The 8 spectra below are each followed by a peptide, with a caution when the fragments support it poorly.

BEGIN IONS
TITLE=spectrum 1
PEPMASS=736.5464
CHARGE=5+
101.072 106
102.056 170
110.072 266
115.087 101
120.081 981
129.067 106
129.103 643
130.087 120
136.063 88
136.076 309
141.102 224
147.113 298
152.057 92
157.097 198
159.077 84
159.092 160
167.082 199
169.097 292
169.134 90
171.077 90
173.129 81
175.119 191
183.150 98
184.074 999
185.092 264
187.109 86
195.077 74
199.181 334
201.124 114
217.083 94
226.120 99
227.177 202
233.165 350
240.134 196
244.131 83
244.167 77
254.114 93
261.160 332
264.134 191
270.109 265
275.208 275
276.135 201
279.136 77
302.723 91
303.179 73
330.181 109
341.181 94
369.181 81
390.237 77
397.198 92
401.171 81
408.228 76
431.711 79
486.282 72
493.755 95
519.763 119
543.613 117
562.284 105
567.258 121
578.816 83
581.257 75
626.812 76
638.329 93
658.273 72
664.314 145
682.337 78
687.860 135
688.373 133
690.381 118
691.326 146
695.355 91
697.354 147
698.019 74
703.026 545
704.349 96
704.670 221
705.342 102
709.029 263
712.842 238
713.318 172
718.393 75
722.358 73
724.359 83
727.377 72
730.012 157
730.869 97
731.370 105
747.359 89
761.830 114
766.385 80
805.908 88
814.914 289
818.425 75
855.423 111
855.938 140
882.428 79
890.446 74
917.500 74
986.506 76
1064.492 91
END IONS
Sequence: LIFQVC[Carbamidomethyl]GVSSPSPSSESSTPAATSDDVS[Phospho]IKGDDKK with an M+2 precursor (moderate) / LIFQVC[Carbamidomethyl]GVSSPSPSSESSTPAAT[Phospho]SDDVSIKGDDKK with an M+2 precursor (very weak) / LIFQVC[Carbamidomethyl]GVSSPSPSSESSTPAATS[Phospho]DDVSIKGDDKK with an M+2 precursor (very weak)
The doubt is over which residue is modified.
From protein: CRAL/TRIO domain-containing protein (NCU06877, V5IM77); Protein's organism: Neurospora crassa
Ion assignments (top candidate): 147.113 y1, 275.208 y2, 390.237 y3, 562.284 y5, 690.381 y6, 227.177 b2, 818.425 b7, 917.500 b8, 129.103 y1-H2O, 130.087 y1-NH3, 187.109 y3-NH3++, 244.131 y4-H2O++, 486.282 y9-H3PO4++, 695.355 y13-H3PO4++, 730.869 y14-H3PO4++, 766.385 y15-H3PO4++, 814.914 y16-H3PO4++, 986.506 b9-H2O, 199.181 a2, 240.134 internal PAA, 341.181 internal TPAA, 369.181 internal SPSP, 401.171 internal PSSE, 101.072 immonium Q, 102.056 immonium E, 120.081 immonium F, 731.370 y14-H3PO4++ isotope

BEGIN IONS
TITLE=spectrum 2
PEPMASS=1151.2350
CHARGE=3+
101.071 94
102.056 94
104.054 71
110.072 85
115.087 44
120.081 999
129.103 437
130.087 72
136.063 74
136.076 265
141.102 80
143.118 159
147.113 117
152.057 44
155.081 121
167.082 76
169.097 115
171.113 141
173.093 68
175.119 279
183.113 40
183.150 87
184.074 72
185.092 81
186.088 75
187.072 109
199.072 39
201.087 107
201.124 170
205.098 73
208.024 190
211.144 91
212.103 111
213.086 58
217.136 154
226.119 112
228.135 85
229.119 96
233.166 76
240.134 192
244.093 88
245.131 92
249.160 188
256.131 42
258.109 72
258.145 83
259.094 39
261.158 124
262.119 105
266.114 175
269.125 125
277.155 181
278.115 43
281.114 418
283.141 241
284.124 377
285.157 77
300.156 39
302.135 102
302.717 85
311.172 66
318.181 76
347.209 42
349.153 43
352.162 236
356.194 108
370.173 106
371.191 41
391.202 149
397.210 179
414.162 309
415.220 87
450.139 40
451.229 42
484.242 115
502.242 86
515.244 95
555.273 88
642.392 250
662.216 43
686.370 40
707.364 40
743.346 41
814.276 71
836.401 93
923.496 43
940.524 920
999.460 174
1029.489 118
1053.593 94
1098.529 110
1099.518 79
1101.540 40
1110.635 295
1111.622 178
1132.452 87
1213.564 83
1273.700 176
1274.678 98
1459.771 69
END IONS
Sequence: LYNPGNT[Phospho]PDSTPGQSVIGINAYGLPSNGPSLLR with an M+2 precursor (very weak) / LYNPGNTPDST[Phospho]PGQSVIGINAYGLPSNGPSLLR with an M+2 precursor (very weak) / LYNPGNTPDS[Phospho]TPGQSVIGINAYGLPSNGPSLLR with an M+2 precursor (very weak) / LYNPGNT[Phospho]PDSTPGQSVIGIN[Deamidated]AYGLPSNGPSLLR with an M+1 precursor (very weak)
Ion assignments (top candidate): 175.119 y1, 642.392 y6, 940.524 y9, 1053.593 y10, 1110.635 y11, 1273.700 y12, 277.155 b2, 391.202 b3, 923.496 y9-NH3, 249.160 a2, 256.131 internal TPG, 269.125 internal NPG, 283.141 internal PGQ, 285.157 internal GIN, 349.153 internal NAY, 356.194 internal GINA, 370.173 internal PGQS, 450.139 internal PGNT[Phospho], 662.216 internal PGNT[Phospho]PD, 101.071 immonium Q, 136.076 immonium Y

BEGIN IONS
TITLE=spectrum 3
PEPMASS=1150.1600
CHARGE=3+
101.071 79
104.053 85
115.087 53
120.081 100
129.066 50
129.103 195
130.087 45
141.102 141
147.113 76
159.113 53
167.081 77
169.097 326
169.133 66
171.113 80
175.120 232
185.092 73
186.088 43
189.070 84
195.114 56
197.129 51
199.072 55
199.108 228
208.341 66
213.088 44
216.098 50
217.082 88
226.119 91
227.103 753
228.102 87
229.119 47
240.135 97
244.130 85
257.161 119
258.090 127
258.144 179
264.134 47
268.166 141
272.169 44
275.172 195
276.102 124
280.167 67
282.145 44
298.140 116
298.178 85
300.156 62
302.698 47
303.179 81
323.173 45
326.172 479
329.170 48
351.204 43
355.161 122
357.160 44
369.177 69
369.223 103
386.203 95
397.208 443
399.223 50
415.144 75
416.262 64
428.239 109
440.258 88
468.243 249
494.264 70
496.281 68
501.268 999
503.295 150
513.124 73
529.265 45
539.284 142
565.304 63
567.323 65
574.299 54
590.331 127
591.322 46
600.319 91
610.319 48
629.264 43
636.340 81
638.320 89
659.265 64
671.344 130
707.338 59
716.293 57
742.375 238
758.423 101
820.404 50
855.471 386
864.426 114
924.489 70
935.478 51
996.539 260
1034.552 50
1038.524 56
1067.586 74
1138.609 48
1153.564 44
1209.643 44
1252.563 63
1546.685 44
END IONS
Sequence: TDT[Phospho]DPFGPDDSLTGSAILGGAQDNS[Phospho]PPASSLQR with an M+1 precursor (weak) / T[Phospho]DTDPFGPDDSLTGSAILGGAQDNS[Phospho]PPASSLQR with an M+1 precursor (very weak) / TDTDPFGPDDS[Phospho]LTGSAILGGAQDNS[Phospho]PPASSLQR with an M+1 precursor (very weak) / TDTDPFGPDDSLTGS[Phospho]AILGGAQDNS[Phospho]PPASSLQR with an M+1 precursor (very weak)
The doubt is over which residue is modified.
From protein: GYF domain-containing protein (NCU09657, Q7S266); Protein's organism: Neurospora crassa
Ion assignments (top candidate): 175.120 y1, 303.179 y2, 416.262 y3, 503.295 y4, 590.331 y5, 758.423 y7, 855.471 y8, 428.239 y8++, 217.082 b2, 513.124 b4, 924.489 y9-H3PO4, 1038.524 y10-H3PO4, 1153.564 y11-H3PO4, 1546.685 y15-H2O, 199.072 b2-H2O, 415.144 b4-H3PO4, 659.265 b6-H3PO4, 716.293 b7-H3PO4, 101.071 immonium Q, 120.081 immonium F

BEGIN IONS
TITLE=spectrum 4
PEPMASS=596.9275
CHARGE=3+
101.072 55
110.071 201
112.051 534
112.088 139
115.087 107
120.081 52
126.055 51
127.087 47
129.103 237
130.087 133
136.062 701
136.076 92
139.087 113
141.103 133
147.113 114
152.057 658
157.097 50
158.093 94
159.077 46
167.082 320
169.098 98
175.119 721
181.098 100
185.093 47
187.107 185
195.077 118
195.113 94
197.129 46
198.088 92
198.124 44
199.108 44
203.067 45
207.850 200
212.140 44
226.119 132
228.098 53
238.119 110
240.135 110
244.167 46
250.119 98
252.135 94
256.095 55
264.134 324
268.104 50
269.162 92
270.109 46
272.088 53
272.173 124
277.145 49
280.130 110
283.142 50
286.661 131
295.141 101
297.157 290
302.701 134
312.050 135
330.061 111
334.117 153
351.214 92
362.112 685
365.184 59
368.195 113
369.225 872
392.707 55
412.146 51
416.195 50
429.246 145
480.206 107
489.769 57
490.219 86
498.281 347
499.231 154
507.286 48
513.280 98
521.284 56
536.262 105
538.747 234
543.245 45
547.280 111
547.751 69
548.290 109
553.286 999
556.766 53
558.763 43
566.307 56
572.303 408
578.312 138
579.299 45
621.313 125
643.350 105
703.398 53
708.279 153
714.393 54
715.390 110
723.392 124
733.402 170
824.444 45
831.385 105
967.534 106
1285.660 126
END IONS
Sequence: no confident match

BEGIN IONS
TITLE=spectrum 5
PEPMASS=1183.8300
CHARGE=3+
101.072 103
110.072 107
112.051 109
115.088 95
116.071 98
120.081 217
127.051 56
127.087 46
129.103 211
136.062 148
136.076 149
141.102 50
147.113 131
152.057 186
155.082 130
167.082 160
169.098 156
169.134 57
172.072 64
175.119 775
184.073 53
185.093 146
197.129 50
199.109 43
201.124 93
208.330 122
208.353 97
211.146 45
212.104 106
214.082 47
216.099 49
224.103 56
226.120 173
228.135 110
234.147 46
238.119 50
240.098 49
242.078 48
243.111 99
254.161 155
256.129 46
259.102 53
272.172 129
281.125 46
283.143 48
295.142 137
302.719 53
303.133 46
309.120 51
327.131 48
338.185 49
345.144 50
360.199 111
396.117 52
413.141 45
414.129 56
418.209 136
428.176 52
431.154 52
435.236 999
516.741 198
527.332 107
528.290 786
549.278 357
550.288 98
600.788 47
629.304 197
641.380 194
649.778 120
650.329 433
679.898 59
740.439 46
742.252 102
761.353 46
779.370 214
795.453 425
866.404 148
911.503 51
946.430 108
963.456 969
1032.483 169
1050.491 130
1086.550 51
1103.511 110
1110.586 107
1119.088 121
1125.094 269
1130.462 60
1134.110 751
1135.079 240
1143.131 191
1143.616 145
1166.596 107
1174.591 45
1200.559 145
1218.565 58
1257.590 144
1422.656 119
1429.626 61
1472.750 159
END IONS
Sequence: GNSGDFGMSALNLGNNQSEQGNGPAS[Phospho]PSETNPYR with an M+2 precursor (strong)
From protein: GYF domain-containing protein (NCU09657, Q7S266); Protein's organism: Neurospora crassa
Ion assignments: 175.119 y1, 338.185 y2, 435.236 y3, 549.278 y4, 650.329 y5, 779.370 y6, 866.404 y7, 963.456 y8, 1130.462 y9, 649.778 y11++, 172.072 b2, 259.102 b3, 431.154 b5, 418.209 y3-NH3, 761.353 y6-H2O, 946.430 y8-NH3, 1032.483 y9-H3PO4, 516.741 y9-H3PO4++, 1103.511 y10-H3PO4, 1200.559 y11-H3PO4, 600.788 y11-H3PO4++, 1257.590 y12-H3PO4, 629.304 y12-H3PO4++, 242.078 b3-NH3, 413.141 b5-H2O, 414.129 b5-NH3, 127.087 internal GP-CO, 141.102 internal PA-CO, 155.082 internal GP, 167.082 internal PS-H2O, 169.098 internal PA, 185.093 internal PS, 212.104 internal NP, 216.099 internal QS, 226.120 internal GPA, 228.135 internal LN, 243.111 internal NQ, 327.131 internal QSE-H2O, 345.144 internal QSE, 101.072 immonium Q, 120.081 immonium F, 136.076 immonium Y

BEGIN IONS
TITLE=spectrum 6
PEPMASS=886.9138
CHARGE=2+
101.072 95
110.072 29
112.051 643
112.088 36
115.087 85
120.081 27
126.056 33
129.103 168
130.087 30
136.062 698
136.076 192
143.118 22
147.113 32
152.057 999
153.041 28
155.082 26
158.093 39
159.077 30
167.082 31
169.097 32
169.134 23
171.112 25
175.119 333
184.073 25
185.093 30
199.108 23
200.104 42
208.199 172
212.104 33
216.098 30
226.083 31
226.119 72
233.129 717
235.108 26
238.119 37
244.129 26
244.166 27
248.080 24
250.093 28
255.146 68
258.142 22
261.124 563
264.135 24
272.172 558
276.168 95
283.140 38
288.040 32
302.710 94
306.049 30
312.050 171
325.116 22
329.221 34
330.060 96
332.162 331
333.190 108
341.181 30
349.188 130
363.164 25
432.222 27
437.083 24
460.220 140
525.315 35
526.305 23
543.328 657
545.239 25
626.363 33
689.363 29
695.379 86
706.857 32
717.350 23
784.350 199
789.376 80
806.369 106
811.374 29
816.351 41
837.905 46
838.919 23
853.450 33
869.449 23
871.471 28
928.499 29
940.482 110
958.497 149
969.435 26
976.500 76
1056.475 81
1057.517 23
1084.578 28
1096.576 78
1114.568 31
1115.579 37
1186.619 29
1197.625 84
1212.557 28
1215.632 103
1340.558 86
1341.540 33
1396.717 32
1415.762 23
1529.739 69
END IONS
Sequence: PYAQTGVSGTST[Phospho]PIGTR (moderate) / PYAQTGVSGTS[Phospho]TPIGTR (very weak)
The doubt is over which residue is modified.
From protein: Ribonucleoside-diphosphate reductase large chain (rnr-1, Q9UW15); Protein's organism: Neurospora crassa
Ion assignments (top candidate): 175.119 y1, 276.168 y2, 333.190 y3, 543.328 y5, 811.374 y7, 969.435 y9, 1056.475 y10, 1212.557 y12, 261.124 b2, 332.162 b3, 460.220 b4, 717.350 b7, 158.093 y1-NH3, 525.315 y5-H2O, 526.305 y5-NH3, 626.363 y6-H3PO4, 871.471 y9-H3PO4, 958.497 y10-H3PO4, 1215.632 y13-H3PO4, 233.129 a2, 432.222 a4, 689.363 a7, 226.119 internal GVS-H2O, 244.129 internal GVS, 101.072 immonium Q, 112.088 immonium R-NH3, 136.076 immonium Y

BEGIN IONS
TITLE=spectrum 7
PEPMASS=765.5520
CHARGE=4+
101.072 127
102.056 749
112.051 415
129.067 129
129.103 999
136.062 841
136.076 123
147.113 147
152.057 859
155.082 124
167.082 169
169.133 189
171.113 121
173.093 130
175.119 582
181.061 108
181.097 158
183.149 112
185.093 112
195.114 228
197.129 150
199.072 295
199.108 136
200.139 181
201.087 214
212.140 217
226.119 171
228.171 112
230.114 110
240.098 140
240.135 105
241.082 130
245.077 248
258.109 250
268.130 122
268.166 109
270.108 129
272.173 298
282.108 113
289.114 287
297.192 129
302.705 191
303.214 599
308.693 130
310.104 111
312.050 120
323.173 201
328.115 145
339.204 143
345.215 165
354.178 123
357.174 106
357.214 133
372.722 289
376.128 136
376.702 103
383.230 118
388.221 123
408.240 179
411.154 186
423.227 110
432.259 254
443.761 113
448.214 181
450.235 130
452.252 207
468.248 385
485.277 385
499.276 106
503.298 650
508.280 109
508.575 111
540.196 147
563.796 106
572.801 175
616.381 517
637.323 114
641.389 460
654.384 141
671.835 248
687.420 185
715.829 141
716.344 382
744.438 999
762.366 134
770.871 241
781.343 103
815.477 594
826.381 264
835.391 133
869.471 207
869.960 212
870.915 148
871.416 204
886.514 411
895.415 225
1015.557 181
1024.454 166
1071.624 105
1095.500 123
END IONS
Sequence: unknown

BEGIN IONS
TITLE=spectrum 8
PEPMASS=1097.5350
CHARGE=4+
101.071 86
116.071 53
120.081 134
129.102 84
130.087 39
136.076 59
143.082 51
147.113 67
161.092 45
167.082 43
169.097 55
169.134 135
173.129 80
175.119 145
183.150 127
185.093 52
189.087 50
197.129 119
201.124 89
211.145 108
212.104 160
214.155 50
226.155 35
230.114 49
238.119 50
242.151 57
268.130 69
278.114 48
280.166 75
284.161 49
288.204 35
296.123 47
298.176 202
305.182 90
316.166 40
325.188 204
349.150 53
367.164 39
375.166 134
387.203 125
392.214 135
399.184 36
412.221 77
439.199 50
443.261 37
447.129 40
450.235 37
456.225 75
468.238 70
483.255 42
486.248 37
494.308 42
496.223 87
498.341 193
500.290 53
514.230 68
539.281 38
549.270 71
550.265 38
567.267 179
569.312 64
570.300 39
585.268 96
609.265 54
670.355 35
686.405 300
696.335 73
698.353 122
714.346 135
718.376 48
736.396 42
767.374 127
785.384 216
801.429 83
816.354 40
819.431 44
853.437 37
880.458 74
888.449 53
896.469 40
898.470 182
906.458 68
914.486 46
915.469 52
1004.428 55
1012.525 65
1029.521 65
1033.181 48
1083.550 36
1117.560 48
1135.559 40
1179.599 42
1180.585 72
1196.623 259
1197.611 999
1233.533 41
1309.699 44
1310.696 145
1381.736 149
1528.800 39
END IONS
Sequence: none found

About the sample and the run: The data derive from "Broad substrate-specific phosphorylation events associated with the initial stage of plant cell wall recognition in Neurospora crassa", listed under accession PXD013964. Sample species: Neurospora crassa. The digest was prepared with trypsin. MS used: Q Exactive.